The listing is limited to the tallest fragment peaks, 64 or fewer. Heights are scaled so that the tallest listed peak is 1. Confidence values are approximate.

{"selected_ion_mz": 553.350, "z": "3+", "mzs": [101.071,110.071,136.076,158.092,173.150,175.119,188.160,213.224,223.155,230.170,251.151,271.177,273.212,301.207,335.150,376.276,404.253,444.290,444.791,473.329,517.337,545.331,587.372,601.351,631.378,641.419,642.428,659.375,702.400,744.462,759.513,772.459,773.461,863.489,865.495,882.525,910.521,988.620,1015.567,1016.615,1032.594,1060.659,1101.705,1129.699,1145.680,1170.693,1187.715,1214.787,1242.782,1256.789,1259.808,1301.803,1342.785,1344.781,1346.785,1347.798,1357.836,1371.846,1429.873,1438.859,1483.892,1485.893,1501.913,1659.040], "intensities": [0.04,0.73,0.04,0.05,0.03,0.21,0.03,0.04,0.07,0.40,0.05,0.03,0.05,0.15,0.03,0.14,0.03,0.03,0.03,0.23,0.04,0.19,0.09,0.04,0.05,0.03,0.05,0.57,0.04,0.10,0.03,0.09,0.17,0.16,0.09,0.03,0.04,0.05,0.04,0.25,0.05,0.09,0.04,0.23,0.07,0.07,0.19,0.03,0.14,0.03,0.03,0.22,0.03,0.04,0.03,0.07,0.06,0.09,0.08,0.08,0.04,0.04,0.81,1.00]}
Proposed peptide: [TMT6plex]-ATK[TMT6plex]QELLQLR (near certain)
Modified residues: a TMT 6/10/11-plex tag on the N-terminus and a TMT 6/10/11-plex tag on K3 | Matched intensity: 23% | Cleavages seen: 8 of 9 | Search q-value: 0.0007 | Source protein: Cingulin (CGN, Q9P2M7)
Peaks accounted for: 101.07 is Imm-Q, 158.09 is y1-17, 175.12 is y1, 230.17 is intact tag, 271.18 is y2-17, 273.21 is a1, 301.21 is b1, 444.29 is b4^2, 444.79 is b4^2 isotope, 642.43 is y5, 759.51 is b3, 988.62 is a5, 1016.62 is b5, 1101.71 is a6, 1129.70 is b6, 1214.79 is a7, 1242.78 is b7, 1256.79 is y8, 1357.84 is y9

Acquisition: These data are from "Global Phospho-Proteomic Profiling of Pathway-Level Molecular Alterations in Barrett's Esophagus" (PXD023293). Sample: Homo sapiens. Sample conditions: material: esophageal biopsy; multiplexed: Barrett's esophagus, paired adjacent normal and non-Barrett's control biopsies. The digest was prepared with trypsin. Instrument = Q Exactive HF-X. Multiply charged fragments may be listed at their singly charged m/z, since the data were charge-deconvoluted.